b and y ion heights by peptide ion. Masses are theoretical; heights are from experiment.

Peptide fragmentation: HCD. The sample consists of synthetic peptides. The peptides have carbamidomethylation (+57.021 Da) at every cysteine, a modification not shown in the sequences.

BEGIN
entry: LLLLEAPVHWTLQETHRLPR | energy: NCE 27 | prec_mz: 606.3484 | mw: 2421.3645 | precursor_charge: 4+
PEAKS
1042.063  33 (y17++)
985.521  209 (y16++)
921.000  89 (y15++)
885.482  220 (y14++)
836.955  14 (y13++)
787.421  65 (y12++)
770.434  94 (y19+++)
732.739  1000 (y18+++)
718.891  73 (y11++)
695.045  643 (y17+++)
657.350  354 (y16+++)
625.852  33 (y10++)
614.336  304 (y15+++)
590.657  217 (y14+++)
575.328  9 (y9++)
558.306  9 (y13+++)
525.283  45 (y12+++)
454.757  5 (y7++)
453.344  10 (b4)
390.235  13 (y6++)
385.256  6 (y3)
340.259  135 (b3)
227.175  513 (b2)
175.119  5 (y1)
END

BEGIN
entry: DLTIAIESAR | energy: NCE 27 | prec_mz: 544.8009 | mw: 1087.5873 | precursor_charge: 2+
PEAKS
860.484  299 (y8)
759.436  355 (y7)
646.352  1000 (y6)
627.371  11 (b6)
575.315  359 (y5)
514.287  69 (b5)
462.231  196 (y4)
443.250  44 (b4)
430.745  25 (y8++)
380.222  22 (y7++)
333.188  79 (y3)
330.166  268 (b3)
323.680  5 (y6++)
288.161  5 (y5++)
246.156  14 (y2)
229.118  239 (b2)
175.119  23 (y1)
END

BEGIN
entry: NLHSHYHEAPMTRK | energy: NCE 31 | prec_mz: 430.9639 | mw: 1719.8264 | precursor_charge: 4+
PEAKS
832.435  229 (y7)
752.347  66 (b6)
703.392  345 (y6)
678.828  217 (y11++)
632.355  1000 (y5)
566.782  56 (y9++)
545.247  299 (b9++)
535.302  431 (y4)
509.728  369 (b8++)
498.574  216 (y12+++)
485.250  159 (y8++)
445.207  148 (b7++)
404.262  703 (y3)
378.190  42 (y9+++)
365.193  57 (b3)
323.836  131 (y8+++)
316.681  538 (y5++)
228.134  52 (b2)
147.113  133 (y1)
END

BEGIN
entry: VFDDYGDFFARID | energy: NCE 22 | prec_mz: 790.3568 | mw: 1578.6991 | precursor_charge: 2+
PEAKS
1480.638  63 (y12)
1333.585  840 (b11)
1333.570  840 (y11)
1218.543  211 (y10)
1177.484  69 (b10)
1106.447  97 (b9)
1103.516  362 (y9)
959.378  144 (b8)
940.452  1000 (y8)
883.431  203 (y7)
812.310  150 (b7)
768.404  304 (y6)
740.823  333 (y12++)
723.838  375 (b12++)
697.283  93 (b6)
667.296  713 (b11++)
667.288  713 (y11++)
640.261  317 (b5)
621.336  396 (y5)
609.775  13 (y10++)
552.261  26 (y9++)
477.198  389 (b4)
474.267  399 (y4)
403.230  358 (y3)
362.171  265 (b3)
247.144  546 (b2)
134.045  10 (y1)
END

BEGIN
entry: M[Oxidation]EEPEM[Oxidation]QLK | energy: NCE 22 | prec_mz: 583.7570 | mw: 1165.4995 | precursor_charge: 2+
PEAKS
1020.401  53 (b8)
1019.471  46 (y8)
907.317  22 (b7)
890.429  309 (y7)
779.259  18 (b6)
761.386  1000 (y6)
664.333  22 (y5)
632.223  20 (b5)
535.291  46 (y4)
510.239  4 (y8++)
503.181  9 (b4)
445.718  21 (y7++)
406.128  653 (b3)
388.255  29 (y3)
381.197  95 (y6++)
277.085  548 (b2)
260.197  39 (y2)
147.113  79 (y1)
END

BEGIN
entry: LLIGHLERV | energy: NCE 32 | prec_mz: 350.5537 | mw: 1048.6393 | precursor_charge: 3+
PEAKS
823.478  89 (y7)
710.394  1000 (y6)
653.373  175 (y5)
516.314  944 (y4)
468.785  42 (y8++)
412.243  206 (y7++)
403.230  264 (y3)
355.701  579 (y6++)
327.190  661 (y5++)
274.187  119 (y2)
227.175  132 (b2)
118.086  21 (y1)
END

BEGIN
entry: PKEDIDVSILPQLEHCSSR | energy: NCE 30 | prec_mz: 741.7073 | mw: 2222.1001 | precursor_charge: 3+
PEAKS
1226.595  93 (y10)
1113.511  906 (y9)
1110.604  191 (b10)
1063.531  66 (y18++)
1016.458  75 (y8)
999.483  198 (y17++)
997.520  253 (b9)
934.962  61 (y16++)
888.399  142 (y7)
884.436  216 (b8)
877.449  100 (y15++)
820.907  107 (y14++)
797.404  109 (b7)
775.315  170 (y6)
763.393  93 (y13++)
713.859  130 (y12++)
698.336  87 (b6)
670.343  79 (y11++)
646.273  195 (y5)
613.801  238 (y10++)
583.309  83 (b5)
557.259  1000 (y9++)
509.214  115 (y4)
499.264  56 (b9++)
470.225  92 (b4)
444.703  39 (y7++)
355.198  80 (b3)
323.640  72 (y5++)
226.155  287 (b2)
175.119  122 (y1)
END